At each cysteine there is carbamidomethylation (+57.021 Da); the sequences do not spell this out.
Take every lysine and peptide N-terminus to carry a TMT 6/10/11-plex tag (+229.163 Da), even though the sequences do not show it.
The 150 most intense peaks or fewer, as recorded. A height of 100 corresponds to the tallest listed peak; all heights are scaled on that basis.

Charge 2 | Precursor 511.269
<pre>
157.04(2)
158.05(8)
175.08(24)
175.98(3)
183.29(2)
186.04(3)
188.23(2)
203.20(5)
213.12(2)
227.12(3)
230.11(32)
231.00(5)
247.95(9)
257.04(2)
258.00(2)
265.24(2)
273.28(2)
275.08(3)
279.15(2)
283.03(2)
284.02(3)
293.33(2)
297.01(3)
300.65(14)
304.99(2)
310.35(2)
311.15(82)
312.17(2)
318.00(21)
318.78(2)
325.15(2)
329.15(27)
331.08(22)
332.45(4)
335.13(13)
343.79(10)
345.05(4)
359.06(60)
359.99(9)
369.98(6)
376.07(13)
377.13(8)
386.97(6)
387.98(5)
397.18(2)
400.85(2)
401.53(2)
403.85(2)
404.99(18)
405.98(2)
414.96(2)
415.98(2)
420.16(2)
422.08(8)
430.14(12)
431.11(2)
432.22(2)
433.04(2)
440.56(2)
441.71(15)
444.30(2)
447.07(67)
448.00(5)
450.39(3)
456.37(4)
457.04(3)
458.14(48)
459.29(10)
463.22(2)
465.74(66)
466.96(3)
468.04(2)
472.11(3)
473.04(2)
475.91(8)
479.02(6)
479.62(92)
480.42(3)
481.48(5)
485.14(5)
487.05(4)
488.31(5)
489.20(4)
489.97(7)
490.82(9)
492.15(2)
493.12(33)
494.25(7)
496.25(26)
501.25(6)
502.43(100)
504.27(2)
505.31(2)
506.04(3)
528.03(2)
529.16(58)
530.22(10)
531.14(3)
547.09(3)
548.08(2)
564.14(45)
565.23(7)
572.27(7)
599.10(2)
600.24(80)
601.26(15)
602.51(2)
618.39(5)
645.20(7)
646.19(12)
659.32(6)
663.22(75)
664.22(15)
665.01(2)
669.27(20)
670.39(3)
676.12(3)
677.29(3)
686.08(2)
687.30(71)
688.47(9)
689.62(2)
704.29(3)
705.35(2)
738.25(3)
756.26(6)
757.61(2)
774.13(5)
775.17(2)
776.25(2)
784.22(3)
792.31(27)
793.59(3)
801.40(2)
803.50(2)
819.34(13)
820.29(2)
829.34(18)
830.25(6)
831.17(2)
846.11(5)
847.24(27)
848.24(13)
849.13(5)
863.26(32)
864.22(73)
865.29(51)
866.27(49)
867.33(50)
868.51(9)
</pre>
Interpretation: EVAASCR
Assignment confidence: secure
PTMs: only the fixed ones; Molecular formula: C38[13C]4H73N12[15N]O14S; Monoisotopic mass: 1020.5225 Da; Share of listed intensity explained: 46%; Bond coverage: 6 of 6; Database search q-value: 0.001; Measured neutral mass: 1020.523 Da
Ions assigned:
175.08: y1
335.13: y2
422.08: y3
493.12: y4
564.14: y5
663.22: y6
359.06: b1
458.14: b2
529.16: b3
600.24: b4
687.30: b5
847.24: b6
318.00: y2-NH3
404.99: y3-NH3
547.09: y5-NH3
645.20: y6-H2O
646.19: y6-NH3
669.27: b5-H2O
829.34: b6-H2O
331.08: a1
430.14: a2
501.25: a3
819.34: a6
502.43: parent-H2O^2+
359.99: b1 13C
405.98: y3-NH3 13C
459.29: b2 13C
494.25: y4 13C
530.22: b3 13C
565.23: y5 13C
601.26: b4 13C
664.22: y6 13C
670.39: b5-H2O 13C
688.47: b5 13C
830.25: b6-H2O 13C
848.24: b6 13C

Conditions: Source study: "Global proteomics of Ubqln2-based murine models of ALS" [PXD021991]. Organisms in this study: Homo sapiens and Mus musculus. The digest was prepared with trypsin. The fragments were produced by CID. Fragment m/z values are accurate only to about 0.5.